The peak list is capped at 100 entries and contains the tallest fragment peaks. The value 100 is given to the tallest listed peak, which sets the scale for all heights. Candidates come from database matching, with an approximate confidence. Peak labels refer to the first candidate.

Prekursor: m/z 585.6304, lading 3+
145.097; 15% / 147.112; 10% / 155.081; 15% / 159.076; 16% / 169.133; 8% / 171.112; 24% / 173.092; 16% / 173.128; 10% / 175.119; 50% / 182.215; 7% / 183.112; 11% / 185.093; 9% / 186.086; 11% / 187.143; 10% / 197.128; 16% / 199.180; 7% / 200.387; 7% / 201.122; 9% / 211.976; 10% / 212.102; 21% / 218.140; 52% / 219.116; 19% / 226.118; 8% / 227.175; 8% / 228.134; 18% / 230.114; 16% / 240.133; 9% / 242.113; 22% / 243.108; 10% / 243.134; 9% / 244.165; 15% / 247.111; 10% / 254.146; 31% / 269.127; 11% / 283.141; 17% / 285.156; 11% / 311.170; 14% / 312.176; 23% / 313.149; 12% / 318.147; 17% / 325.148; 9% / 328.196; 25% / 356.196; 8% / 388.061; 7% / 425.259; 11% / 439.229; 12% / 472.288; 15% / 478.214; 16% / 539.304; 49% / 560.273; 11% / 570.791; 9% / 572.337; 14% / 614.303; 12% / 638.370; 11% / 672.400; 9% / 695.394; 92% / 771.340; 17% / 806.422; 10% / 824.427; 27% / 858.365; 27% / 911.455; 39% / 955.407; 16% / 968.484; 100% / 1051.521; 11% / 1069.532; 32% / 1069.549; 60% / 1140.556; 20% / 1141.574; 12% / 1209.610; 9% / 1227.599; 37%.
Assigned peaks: 145.10 [internal AT-CO]; 155.08 [internal AT-H2O]; 159.08 [internal AS]; 171.11 [internal GL]; 173.09 [internal AT]; 175.12 [y1]; 212.10 [internal GAT-H2O]; 228.13 [b3]; 230.11 [internal GAT]; 285.16 [b4]; 312.18 [y2]; 328.20 [a5]; 356.20 [b5]; 425.26 [y3]; 439.23 [b6-H2O]; 539.30 [y4]; 570.79 [y11²⁺]; 614.30 [y12²⁺]; 638.37 [y5]; 695.39 [y6]; 806.42 [y7-H2O]; 824.43 [y7]; 911.46 [y8]; 968.48 [y9]; 1051.52 [y10-H2O]; 1069.53 [y10]; 1140.56 [y11]; 1209.61 [y12-H2O]; 1227.60 [y12]
Candidates, best first:
#1 GGLGATASATGSEGVNLHR	almost certain
Mods: none
Chemical formula: C71H119N25O27
Mass error: -0.8 ppm
Intensity explained: 55%
Cleavages seen: 15 of 18
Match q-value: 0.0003
Taxon: Homo sapiens

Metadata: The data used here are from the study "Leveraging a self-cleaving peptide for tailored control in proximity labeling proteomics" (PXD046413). Derived from Homo sapiens. Experimental condition: material: cells; extract: streptavidin pull-down of biotinylated proteins. Proteins were digested with trypsin. The peptides were measured on Q Exactive HF. Multiply charged fragments may be listed at their singly charged m/z, since the data were charge-deconvoluted.